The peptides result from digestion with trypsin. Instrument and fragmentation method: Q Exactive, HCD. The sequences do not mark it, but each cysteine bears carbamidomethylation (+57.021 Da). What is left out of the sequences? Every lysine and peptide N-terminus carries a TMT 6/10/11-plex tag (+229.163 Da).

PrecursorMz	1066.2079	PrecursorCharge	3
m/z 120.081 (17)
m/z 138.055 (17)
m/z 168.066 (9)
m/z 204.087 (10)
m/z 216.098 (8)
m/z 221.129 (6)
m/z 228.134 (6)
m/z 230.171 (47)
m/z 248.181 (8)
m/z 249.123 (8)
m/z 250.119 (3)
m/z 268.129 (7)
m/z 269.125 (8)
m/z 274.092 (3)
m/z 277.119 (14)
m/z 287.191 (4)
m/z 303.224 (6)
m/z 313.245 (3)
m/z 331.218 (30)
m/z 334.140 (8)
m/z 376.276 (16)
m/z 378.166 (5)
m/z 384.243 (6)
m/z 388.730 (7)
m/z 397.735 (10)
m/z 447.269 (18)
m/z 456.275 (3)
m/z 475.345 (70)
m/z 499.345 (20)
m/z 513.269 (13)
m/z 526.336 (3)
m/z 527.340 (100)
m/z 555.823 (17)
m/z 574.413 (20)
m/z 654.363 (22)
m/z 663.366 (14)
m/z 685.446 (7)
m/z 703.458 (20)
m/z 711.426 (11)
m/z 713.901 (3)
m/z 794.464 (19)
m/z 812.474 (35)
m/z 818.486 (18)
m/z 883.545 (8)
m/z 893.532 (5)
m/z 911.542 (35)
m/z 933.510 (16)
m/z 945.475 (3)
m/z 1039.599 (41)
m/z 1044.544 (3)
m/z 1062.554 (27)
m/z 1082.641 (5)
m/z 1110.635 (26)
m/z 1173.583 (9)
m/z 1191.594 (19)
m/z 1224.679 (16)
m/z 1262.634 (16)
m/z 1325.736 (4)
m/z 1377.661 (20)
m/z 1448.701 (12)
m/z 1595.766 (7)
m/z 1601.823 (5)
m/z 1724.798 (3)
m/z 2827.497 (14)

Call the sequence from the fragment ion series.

The precursor ion (m/z 1066.2079, charge 3+) has a neutral mass of 3195.602 Da.

The y-ion series, read from the C-terminus, with a start of 19.018 (water plus a proton):
y2 475.345: +456.327 = tentatively K(+229.16) + V, order unknown
y3 574.413: +99.068 = V
y4 703.458: +129.045 = E
y5 818.486: +115.028 = D
y6 933.510: +115.024 = D
y7 1062.554: +129.044 = E
y8 1191.594: +129.040 = E
y9 1262.634: +71.040 = A
y10 1377.661: +115.027 = D
y11 1448.701: +71.040 = A
y12 1595.766: +147.065 = F
y13 1724.798: +129.032 = E
Last y ion to whole peptide (MH+): 1471.81 = a gap, left open

Stepping through the b ions from the N-terminus, beginning from a proton (1.007):
b1 331.218: +330.211 = T with the terminal +229.16
b3 527.340: +196.122 = tentatively P + V, order unknown
b5 711.426: +184.086 = tentatively P + S, order unknown
b6 812.474: +101.048 = T
b7 911.542: +99.068 = V
b8 1039.599: +128.057 = Q
b9 1110.635: +71.036 = A
b10 1224.679: +114.044 = N
b11 1325.736: +101.057 = T

Between the cleavages of b 1325.736 and y 1724.798, by the precursor mass: 147.08 = F

Sequence with mass gaps: T[gap 196.122][gap 184.086]TVQANTFEFADAEEDDEV[gap 456.327].

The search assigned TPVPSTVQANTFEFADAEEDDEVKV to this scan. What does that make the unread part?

196.122 Da is PV, whose residues add up to 196.121.
184.086 Da is PS, whose residues add up to 184.085.
456.327 Da is K[TMT6plex]V, whose residues add up to 456.326.
Calculated mass 3195.587 Da; observed 3195.602 Da.

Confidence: near certain, 99%
Fragment ions:
immonium F	120.081
int(NT)	216.098
int(TF-CO)	221.129
int(VQ)	228.134
cleaved tag	230.171
int(TF)	249.123
int(FE)	277.119
a1	303.224
b1	331.218
int(FAD)	334.140
int(TFE)	378.166
y2	475.345
a3	499.345
int(PSTVQ)	513.269
b3	527.340
y3	574.413
y4-H2O	685.446
y4	703.458
b5	711.426
b6-H2O	794.464
b6	812.474
y5	818.486
a7	883.545
b7-H2O	893.532
b7	911.542
y6	933.510
b8	1039.599
y7-H2O	1044.544
y7	1062.554
a9	1082.641
b9	1110.635
y8-H2O	1173.583
y8	1191.594
b10	1224.679
y9	1262.634
b11	1325.736
y10	1377.661
y11	1448.701
y12	1595.766
y13	1724.798